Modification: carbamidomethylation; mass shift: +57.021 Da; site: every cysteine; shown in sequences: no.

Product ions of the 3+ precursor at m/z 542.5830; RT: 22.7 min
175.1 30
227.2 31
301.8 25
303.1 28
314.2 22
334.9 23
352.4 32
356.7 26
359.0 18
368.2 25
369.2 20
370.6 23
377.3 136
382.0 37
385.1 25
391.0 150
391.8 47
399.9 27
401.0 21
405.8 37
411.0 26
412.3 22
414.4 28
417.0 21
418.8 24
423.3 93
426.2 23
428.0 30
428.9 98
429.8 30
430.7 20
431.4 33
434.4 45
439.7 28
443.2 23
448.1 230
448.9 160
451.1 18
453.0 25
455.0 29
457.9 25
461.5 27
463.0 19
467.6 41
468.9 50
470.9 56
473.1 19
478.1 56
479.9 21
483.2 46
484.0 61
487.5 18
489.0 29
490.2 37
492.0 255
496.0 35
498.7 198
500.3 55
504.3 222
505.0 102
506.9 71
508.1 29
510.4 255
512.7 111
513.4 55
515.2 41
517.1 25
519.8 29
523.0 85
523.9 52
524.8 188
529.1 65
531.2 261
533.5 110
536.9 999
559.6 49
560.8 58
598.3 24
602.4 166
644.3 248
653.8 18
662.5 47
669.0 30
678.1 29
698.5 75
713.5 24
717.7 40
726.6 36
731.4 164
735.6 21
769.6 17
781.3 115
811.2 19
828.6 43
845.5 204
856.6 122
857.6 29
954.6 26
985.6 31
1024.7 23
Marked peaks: {"y1": 175.1, "y2": 303.1, "y5": 602.4, "y6": 731.4, "y7": 845.5, "y7 2+": 423.3, "y8 2+": 492.0, "b5": 644.3, "b6": 781.3, "b7 2+": 448.1, "b8 2+": 512.7, "b10 2+": 598.3, "p-H2O 3+": 536.9}
Top candidate: DREQDHNEGNKQR (prob. 0.99)
PTMs: none | Formula: C62H100N26O26 | Calculated monoisotopic mass: 1624.7302 Da | Precursor mass error: -1.9 ppm | Intensity explained: 37% | Cleavages seen: 7 of 12 | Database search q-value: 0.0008 | Protein match: Voltage-dependent L-type calcium channel subunit beta-2 (CACNB2, A0A6J0VCQ7) | Protein positions: 606-618 | Species: Pogona vitticeps | Observed mass: 1624.727 Da | Residues the ladder does not order: D1-D5, G9-N10

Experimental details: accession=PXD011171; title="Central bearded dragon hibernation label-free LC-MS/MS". The sample under study is from Pogona vitticeps. Protease: trypsin. Acquisition instrument: Orbitrap Fusion Lumos. Low-resolution MS/MS; allow 0.5 m/z on fragment masses.